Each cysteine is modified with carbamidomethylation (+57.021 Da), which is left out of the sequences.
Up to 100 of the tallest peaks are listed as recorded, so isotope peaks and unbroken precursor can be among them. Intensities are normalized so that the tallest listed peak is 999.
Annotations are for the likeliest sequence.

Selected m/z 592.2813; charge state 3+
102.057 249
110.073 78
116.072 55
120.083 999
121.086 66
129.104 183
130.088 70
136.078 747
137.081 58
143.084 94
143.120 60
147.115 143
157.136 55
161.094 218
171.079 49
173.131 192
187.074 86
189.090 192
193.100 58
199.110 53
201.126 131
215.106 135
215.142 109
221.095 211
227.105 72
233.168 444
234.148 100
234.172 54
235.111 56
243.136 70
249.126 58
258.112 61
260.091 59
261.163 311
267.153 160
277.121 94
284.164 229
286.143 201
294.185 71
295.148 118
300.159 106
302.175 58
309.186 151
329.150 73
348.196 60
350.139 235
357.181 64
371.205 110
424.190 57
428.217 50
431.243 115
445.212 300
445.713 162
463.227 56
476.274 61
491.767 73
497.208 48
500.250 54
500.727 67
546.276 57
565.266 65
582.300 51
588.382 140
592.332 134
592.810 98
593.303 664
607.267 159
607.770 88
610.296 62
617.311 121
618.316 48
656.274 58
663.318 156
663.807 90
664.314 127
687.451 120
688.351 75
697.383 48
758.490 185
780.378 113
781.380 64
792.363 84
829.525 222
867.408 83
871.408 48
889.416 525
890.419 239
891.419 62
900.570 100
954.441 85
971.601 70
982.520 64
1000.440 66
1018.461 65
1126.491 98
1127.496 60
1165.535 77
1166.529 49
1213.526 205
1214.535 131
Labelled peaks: 147.115 y1, 234.148 y2, 371.205 y3, 500.250 y4, 663.318 y5, 792.363 y6, 889.416 y7, 445.212 y7²⁺, 1018.461 y8, 1165.535 y9, 221.095 b2, 350.139 b3, 463.227 b4, 610.296 b5, 129.104 y1-H2O, 130.088 y1-NH3, 871.408 y7-H2O, 500.727 y8-H2O²⁺, 193.100 a2, 582.300 a5, 300.159 int GEI, 424.190 int FFE, 656.274 int PEYEH, 102.057 E immonium, 110.073 H immonium, 120.083 F immonium, 136.078 Y immonium, 121.086 F immonium 13C, 137.081 Y immonium 13C, 445.713 y7²⁺ 13C, 890.419 y7 13C, 891.419 y7 13C2, 1166.529 y9 13C
Top candidate: YGEIFFEPEYEHSK (confidence 99%)
PTMs: none; Formula: C84H111N17O26; Calculated mass: 1773.7886 Da; Error: +18.8 ppm; Bond coverage: 12 of 13; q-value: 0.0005; Stretches of unproven order: Y1-G2
Likely also present: TSLFLSGDSSYADHFK [z=3] - 189.090 b2, 294.185 y2, 302.175 b3, 431.243 y3, 546.276 y4, 617.311 y5, 780.378 y6, 867.408 y7, 954.441 y8, 1126.491 y10, 1213.526 y11

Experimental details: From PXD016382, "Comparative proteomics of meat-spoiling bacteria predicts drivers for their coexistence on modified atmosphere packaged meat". Sample conditions: material: bacterial cells; medium: meat simulation medium; time: exponential growth phase. Proteolytic enzyme: trypsin. The instrument was Q Exactive HF-X, and the fragmentation method was HCD.